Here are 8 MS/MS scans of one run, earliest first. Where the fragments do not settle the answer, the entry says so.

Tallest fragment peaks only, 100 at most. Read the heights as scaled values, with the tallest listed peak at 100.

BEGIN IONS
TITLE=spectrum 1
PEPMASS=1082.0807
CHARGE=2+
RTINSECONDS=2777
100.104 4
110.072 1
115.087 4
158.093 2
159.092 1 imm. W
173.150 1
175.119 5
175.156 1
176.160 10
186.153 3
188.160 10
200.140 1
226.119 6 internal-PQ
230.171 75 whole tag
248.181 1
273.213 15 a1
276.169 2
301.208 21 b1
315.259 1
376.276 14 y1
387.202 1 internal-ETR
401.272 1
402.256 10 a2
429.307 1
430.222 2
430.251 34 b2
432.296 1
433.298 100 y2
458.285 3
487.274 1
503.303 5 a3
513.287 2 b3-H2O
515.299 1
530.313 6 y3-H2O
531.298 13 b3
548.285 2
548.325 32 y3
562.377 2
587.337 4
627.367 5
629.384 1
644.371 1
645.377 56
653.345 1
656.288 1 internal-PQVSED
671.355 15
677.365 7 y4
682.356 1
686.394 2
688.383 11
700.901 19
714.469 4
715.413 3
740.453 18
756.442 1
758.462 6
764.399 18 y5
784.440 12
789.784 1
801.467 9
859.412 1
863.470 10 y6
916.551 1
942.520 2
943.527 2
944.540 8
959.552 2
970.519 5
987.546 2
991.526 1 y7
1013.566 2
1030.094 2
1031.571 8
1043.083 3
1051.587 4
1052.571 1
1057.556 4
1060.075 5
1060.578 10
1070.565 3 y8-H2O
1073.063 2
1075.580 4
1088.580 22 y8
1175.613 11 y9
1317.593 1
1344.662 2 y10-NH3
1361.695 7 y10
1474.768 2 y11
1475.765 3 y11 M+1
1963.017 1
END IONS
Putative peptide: [TMT6plex]-AETRLWSPQVSEDGK[TMT6plex] with an M+2 precursor (prob. 90%)
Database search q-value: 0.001 | Observed mass: 2162.147 Da (M+2 peak)

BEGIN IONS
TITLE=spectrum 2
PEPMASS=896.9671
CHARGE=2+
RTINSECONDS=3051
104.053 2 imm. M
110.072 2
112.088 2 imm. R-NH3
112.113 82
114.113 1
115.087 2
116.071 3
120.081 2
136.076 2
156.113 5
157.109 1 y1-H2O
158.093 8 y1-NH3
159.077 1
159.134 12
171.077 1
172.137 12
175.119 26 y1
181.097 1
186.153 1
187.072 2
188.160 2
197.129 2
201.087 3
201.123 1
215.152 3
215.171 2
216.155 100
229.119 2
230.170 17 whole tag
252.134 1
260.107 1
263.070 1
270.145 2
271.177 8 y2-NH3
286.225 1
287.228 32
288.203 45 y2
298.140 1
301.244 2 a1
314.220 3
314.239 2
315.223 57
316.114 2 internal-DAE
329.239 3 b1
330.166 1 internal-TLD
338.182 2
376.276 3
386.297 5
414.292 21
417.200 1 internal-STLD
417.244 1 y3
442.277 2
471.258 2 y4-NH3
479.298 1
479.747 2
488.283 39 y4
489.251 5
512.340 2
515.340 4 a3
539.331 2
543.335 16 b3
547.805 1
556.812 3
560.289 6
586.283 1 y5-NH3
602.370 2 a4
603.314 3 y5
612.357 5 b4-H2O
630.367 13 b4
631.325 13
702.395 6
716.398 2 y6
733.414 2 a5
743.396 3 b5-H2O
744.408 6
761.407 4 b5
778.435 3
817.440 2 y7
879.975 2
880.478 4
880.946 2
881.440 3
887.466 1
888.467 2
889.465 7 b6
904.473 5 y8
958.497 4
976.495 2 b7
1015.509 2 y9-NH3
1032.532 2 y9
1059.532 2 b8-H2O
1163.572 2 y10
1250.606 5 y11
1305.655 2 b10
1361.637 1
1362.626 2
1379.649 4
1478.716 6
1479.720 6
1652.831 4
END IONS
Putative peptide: [TMT6plex]-VVDSMQSTLDAEIR (prob. 75%) or anything else (prob. 25%)
Observed mass: 1791.920 Da

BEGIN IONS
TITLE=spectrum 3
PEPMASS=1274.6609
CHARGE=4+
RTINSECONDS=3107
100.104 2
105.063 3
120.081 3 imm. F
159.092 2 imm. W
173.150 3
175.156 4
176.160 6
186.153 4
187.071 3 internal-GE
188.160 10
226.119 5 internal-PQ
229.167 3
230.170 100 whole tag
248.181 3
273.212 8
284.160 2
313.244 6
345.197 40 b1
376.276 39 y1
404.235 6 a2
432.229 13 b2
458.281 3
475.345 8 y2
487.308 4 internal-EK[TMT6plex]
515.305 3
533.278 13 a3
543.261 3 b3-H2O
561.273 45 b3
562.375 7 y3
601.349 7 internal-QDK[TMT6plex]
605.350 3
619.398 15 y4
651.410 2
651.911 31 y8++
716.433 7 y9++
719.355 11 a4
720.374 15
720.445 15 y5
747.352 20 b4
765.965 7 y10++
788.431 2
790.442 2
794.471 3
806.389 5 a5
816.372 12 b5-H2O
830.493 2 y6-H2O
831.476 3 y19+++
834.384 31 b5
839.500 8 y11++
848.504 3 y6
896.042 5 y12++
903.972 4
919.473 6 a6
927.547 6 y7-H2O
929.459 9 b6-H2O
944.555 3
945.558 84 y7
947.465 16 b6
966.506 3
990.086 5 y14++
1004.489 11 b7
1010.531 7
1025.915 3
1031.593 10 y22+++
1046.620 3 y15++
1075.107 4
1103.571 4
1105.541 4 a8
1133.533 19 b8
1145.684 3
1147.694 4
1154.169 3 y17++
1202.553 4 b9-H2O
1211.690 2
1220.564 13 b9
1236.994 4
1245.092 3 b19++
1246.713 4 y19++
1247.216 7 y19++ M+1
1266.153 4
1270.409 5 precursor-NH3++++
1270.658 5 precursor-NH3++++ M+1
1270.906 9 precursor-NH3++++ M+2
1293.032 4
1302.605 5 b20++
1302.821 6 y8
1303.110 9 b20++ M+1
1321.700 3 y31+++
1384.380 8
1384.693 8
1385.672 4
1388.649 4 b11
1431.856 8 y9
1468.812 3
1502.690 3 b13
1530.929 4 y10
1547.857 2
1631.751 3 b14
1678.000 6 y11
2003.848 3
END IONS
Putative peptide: [TMT6plex]-DSEWSLGESPAGGEEQDK[TMT6plex]QN[Deamidated]ANSQLSTLFVEK[TMT6plex]PQTGSVK[TMT6plex] (prob. 75%) or [TMT6plex]-DSEWSLGESPAGGEEQDK[TMT6plex]QNAN[Deamidated]SQLSTLFVEK[TMT6plex]PQTGSVK[TMT6plex] (prob. 10%) or anything else (prob. 15%)
Observed mass: 5094.614 Da

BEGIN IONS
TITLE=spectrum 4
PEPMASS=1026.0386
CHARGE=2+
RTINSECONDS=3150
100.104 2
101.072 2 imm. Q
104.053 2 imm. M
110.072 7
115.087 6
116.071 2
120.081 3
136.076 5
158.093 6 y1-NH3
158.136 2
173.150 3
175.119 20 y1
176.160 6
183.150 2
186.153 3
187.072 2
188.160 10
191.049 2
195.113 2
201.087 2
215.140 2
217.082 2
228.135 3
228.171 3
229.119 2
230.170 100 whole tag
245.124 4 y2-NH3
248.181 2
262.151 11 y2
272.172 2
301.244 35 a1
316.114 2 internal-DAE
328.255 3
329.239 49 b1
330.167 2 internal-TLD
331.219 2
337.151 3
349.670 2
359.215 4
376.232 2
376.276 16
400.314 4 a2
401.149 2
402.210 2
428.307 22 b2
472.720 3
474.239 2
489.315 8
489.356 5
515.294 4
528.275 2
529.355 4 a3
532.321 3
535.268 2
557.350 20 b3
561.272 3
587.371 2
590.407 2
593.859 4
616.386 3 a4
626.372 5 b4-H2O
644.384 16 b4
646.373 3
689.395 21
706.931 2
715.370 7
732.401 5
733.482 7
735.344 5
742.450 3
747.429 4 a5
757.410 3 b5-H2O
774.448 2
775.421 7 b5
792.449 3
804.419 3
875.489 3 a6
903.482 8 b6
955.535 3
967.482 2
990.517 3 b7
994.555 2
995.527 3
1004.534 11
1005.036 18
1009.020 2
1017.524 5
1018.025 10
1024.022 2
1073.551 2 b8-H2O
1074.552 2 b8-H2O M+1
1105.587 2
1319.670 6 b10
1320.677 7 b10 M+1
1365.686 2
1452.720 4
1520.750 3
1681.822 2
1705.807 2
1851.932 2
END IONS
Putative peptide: [TMT6plex]-VVESMQSTLDAEIRSR with an M+1 precursor (prob. 85%) or anything else (prob. 15%)
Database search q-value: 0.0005 | Observed mass: 2050.063 Da (M+1 peak)

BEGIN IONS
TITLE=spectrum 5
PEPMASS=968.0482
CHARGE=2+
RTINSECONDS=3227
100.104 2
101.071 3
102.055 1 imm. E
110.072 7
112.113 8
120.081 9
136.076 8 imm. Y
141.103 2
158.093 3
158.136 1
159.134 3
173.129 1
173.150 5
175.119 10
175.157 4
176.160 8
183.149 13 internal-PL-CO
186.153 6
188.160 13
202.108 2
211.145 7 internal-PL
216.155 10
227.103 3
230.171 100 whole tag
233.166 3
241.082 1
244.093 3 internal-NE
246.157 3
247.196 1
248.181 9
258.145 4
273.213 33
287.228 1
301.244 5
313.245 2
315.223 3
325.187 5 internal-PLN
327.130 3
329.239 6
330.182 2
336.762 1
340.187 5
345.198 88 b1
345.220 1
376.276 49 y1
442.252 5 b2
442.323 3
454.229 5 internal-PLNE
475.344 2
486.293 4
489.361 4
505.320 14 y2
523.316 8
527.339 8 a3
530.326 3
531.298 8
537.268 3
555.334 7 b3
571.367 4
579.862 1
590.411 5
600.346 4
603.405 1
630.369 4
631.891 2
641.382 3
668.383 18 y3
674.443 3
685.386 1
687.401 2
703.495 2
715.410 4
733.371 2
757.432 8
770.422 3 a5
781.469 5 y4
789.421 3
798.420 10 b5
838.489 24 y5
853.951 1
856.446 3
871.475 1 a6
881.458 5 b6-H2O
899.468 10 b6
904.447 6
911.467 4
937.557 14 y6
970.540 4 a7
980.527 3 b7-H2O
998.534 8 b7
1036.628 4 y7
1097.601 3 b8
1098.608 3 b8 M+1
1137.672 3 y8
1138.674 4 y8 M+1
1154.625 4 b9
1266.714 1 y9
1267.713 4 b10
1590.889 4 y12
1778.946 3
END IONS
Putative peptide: [TMT6plex]-DPLNETVVGLYQ[Deamidated]K[TMT6plex] (prob. 99%)
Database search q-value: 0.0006 | Observed mass: 1934.082 Da

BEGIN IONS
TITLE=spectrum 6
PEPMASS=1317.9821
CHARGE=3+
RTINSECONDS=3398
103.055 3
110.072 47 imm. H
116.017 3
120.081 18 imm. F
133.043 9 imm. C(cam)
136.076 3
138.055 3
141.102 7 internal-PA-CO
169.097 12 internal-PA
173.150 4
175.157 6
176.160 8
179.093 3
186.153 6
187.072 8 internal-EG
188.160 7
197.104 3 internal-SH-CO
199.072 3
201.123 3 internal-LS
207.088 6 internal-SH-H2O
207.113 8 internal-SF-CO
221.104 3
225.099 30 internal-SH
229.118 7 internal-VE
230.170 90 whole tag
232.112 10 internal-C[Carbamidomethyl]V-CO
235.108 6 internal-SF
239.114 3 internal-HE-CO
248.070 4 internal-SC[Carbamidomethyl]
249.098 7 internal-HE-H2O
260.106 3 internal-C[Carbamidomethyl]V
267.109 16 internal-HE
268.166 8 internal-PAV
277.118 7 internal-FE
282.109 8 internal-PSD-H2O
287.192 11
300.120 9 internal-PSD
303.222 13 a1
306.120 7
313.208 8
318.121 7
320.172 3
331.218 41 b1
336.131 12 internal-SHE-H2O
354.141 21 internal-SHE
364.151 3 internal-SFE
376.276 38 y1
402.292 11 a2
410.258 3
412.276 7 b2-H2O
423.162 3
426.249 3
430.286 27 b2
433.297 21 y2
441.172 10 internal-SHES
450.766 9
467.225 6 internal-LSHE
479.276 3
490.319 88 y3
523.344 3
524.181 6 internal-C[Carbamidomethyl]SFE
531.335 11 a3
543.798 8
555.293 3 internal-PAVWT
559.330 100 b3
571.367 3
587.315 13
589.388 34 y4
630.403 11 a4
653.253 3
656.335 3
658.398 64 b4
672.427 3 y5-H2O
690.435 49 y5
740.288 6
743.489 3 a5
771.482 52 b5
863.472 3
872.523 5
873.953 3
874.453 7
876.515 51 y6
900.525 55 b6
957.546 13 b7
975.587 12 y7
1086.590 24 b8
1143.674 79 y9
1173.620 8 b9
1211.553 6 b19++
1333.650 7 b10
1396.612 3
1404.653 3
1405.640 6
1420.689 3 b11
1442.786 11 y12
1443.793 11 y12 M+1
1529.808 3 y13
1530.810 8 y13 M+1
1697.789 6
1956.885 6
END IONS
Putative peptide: [TMT6plex]-TVEVLEGESC[Carbamidomethyl]SFEC[Carbamidomethyl]VLSHESPSDPAVWTVGGK[TMT6plex] with an M+1 precursor (prob. 99%)
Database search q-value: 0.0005 | Observed mass: 3950.924 Da (M+1 peak)

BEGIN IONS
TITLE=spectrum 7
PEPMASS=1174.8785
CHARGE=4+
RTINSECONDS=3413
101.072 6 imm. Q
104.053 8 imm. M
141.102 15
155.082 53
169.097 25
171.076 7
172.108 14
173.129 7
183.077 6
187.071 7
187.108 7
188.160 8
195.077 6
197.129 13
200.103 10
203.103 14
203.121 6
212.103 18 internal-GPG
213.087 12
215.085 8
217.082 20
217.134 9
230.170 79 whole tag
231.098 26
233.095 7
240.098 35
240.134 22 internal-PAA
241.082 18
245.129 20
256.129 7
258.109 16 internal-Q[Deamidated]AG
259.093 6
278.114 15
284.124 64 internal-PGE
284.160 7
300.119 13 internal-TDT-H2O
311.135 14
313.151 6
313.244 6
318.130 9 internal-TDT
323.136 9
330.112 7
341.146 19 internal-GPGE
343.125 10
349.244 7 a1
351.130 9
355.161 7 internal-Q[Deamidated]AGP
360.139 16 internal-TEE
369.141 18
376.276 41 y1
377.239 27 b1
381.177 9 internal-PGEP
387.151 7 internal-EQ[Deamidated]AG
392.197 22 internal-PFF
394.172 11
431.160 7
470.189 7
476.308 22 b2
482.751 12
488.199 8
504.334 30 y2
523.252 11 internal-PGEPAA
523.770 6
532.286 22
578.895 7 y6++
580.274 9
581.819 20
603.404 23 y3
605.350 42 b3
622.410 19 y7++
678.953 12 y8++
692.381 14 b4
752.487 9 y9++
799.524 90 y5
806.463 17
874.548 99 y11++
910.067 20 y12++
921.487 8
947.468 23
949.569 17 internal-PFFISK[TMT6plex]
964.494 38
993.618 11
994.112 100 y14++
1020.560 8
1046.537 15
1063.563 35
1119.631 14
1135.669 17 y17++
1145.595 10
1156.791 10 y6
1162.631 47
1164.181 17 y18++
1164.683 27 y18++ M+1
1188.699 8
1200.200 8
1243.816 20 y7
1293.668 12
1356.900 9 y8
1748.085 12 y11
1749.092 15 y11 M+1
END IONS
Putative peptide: [TMT6plex]-FVESRDVVMTDTSITEEQ[Deamidated]AGPGEPAAPFFISK[TMT6plex]PVVQK[TMT6plex] with an M+1 precursor (prob. 45%) or [TMT6plex]-FVESRDVVMTDTSITEEQAGPGEPAAPFFISK[TMT6plex]PVVQK[TMT6plex] with an M+2 precursor (prob. 40%)
Observed mass: 4695.485 Da (M+1 peak)

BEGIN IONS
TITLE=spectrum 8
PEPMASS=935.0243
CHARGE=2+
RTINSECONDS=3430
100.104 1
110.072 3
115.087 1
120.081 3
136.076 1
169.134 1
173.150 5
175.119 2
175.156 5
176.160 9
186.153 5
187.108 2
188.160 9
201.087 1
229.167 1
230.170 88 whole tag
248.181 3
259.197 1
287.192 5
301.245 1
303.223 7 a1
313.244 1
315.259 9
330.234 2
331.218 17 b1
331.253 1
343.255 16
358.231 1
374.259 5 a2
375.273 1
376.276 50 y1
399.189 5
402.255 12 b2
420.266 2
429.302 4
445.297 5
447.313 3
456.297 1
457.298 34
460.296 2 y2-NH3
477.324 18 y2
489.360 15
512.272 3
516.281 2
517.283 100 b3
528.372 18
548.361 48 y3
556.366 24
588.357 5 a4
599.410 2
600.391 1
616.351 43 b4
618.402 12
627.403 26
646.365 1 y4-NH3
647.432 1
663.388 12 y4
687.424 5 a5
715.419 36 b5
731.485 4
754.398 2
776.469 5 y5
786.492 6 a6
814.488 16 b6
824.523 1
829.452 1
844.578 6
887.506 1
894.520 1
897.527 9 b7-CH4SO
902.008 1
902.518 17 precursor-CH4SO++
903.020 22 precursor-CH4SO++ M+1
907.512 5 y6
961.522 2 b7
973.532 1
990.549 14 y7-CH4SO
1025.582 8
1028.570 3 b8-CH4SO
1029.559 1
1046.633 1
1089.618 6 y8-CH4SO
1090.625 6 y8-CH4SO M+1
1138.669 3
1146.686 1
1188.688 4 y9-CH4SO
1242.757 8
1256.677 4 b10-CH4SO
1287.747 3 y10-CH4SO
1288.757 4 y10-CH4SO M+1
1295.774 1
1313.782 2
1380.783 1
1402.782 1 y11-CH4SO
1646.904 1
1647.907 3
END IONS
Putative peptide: [TMT6plex]-TADVVVM[Oxidation]MLDATK[TMT6plex] with an M+1 precursor (prob. 99%)
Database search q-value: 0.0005 | Observed mass: 1868.034 Da (M+1 peak)

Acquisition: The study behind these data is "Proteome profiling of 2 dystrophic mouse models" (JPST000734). The material is from Mus musculus. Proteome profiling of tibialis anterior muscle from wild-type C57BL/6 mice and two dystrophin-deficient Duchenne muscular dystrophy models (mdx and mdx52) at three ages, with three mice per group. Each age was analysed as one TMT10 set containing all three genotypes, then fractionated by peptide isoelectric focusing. Proteolysis: trypsin. Spectra were recorded on Q Exactive using HCD fragmentation.